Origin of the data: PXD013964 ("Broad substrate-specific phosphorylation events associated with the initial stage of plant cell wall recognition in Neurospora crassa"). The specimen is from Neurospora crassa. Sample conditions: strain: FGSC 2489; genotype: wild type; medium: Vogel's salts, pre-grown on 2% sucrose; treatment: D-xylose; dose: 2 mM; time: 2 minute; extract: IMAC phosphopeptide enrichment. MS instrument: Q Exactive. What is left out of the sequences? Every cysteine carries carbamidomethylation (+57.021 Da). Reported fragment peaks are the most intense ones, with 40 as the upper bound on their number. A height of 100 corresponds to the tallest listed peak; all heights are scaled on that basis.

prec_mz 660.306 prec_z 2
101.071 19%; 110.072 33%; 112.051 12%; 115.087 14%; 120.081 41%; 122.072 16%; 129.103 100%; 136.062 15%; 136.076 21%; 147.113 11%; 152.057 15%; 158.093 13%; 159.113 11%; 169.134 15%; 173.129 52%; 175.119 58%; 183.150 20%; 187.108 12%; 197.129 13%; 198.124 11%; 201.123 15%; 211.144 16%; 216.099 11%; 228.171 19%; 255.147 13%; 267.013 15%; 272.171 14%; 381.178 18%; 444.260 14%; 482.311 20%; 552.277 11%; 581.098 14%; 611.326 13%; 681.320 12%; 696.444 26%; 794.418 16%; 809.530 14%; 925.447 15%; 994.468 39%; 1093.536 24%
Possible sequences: {"KVS[Phospho]MIEETFR": "99%"}
Modified residues: phosphorylation on S3; Molecular formula: C54H91N14O20PS; Explained intensity: 31%; Cleavages seen: 5 of 9; Order not shown by the fragments: K1-V2, M4-I5, E7-F9
Peak identities: 175.119 [y1] | 552.277 [y4] | 681.320 [y5] | 925.447 [y7] | 228.171 [b2] | 158.093 [y1-NH3] | 994.468 [y8-H3PO4] | 1093.536 [y9-H3PO4] | 211.144 [b2-NH3] | 611.326 [precursor-H3PO4++] | 120.081 [imm. F]